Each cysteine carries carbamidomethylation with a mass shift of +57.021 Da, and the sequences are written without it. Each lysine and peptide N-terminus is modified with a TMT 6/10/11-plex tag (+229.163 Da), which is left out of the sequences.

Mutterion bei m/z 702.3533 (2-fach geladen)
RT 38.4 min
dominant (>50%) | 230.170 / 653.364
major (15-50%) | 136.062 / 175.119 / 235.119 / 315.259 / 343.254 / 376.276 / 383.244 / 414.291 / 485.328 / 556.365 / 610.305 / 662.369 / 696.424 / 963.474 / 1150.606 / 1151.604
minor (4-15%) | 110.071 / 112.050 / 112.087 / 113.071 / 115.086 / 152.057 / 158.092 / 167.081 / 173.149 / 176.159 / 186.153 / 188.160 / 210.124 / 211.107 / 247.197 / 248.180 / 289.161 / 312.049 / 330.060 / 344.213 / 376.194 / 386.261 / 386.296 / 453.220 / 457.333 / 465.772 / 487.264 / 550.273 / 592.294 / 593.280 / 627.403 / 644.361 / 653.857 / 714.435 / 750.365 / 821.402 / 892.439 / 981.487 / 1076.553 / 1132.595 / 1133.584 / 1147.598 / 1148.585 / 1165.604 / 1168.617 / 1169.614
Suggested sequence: LAAAAS(+79.97)PHSGGR (confidence 99%)
PTMs: phosphorylation on S6; Formula: C53[13C]4H96N18[15N]O20P; Precursor mass error: -0.1 ppm; Share of listed intensity explained: 60%; Bonds covered: 9 of 11; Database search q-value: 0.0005; Protein: Pericentrin (PCNT, O95613); Protein positions: 3269-3280; Species: Homo sapiens; Order taken from the database: P7-H8
Ion assignments: 110.071 is immonium H, 112.087 is immonium R-17, 158.092 is y1-17, 175.119 is y1, 230.170 is tag ion, 235.119 is internal-PH, 289.161 is y3, 315.259 is a1, 343.254 is b1, 376.194 is y4, 386.296 is a2, 414.291 is b2, 457.333 is a3, 465.772 is b8-98^2+, 485.328 is b3, 556.365 is b4, 592.294 is y6-18, 593.280 is y6-17, 610.305 is y6, 627.403 is b5, 653.364 is p-98^2+, 696.424 is b6-98, 750.365 is y8-98, 821.402 is y9-98, 892.439 is y10-98, 963.474 is y11-98

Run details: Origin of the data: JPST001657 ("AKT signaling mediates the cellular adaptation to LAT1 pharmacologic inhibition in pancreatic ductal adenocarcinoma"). Source organism: Homo sapiens. Proteins were subjected to digestion with trypsin. Analysis was carried out on Q Exactive.